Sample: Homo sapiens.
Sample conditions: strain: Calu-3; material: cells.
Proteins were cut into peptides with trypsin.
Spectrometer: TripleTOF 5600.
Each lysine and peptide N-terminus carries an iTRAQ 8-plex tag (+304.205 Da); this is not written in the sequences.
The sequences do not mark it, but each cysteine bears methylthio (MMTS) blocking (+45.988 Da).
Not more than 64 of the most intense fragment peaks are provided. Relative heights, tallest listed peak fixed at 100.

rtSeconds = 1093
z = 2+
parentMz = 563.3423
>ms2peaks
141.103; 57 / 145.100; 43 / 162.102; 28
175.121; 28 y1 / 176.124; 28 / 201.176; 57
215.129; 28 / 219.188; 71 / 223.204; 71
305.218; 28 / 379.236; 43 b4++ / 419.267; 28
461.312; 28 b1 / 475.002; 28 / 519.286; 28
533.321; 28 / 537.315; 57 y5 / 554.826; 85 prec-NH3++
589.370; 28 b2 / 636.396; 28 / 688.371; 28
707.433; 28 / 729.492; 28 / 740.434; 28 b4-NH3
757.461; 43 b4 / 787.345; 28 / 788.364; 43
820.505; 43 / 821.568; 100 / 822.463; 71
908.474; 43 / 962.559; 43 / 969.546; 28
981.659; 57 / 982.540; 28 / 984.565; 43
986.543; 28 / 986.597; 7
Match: RQPAPPR - leaning